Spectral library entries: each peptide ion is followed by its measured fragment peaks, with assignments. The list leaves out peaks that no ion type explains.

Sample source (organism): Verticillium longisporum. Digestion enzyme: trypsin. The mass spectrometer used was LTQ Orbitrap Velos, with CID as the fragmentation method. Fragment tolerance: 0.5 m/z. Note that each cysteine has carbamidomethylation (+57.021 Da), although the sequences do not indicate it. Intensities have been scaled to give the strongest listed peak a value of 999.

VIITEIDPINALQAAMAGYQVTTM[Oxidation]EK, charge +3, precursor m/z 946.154
524.4; 583 [y_4]
556.2; 339 [b_5]
625.4; 381 [y_5]
669.4; 226 [b_6]
670.4; 120 [b_6 13C]
781.9; 440 [b_15++]
784.5; 241 [b_7]
847.4; 677 [b_16++]
852.5; 370 [y_7]
882.9; 488 [b_17++]
902.8; 279 [b_18-H2O++]
911.4; 303 [b_18++]
1015.5; 198 [y_8]
1027.2; 383 [y_19++]
1072.4; 731 [y_9]
1073.5; 182 [y_9 13C]
1084.6; 708 [y_20++]
1106.9; 632 [b_21++]
1141.2; 999 [y_21++]
1143.6; 122 [y_10]
1205.8; 302 [y_22++]
1256.5; 470 [y_23++]
1281.4; 411 [b_24++]
1312.8; 394 [y_24++]
Est. probability: 99%

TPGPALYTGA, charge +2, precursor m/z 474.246
147.1; 48 [y_2]
248.2; 123 [y_3]
411.2; 311 [y_4]
465.3; 999 [parent-H2O++]
537.2; 534 [b_6]
700.3; 271 [b_7]
731.5; 66 [y_8-H2O]
801.5; 247 [b_8]
858.6; 120 [b_9]
Est. probability: 98%

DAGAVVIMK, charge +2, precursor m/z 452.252
159.1; 168 [a_2]
187.0; 253 [b_2]
244.0; 165 [b_3]
287.1; 44 [a_4]
315.1; 443 [b_4]
391.3; 97 [y_3]
396.2; 60 [b_5-H2O]
414.3; 177 [b_5]
443.4; 430 [parent-H2O++]
513.1; 121 [b_6]
589.5; 693 [y_5]
608.5; 59 [b_7-H2O]
626.2; 47 [b_7]
660.4; 101 [y_6]
717.5; 999 [y_7]
757.2; 70 [b_8]
Est. probability: 99%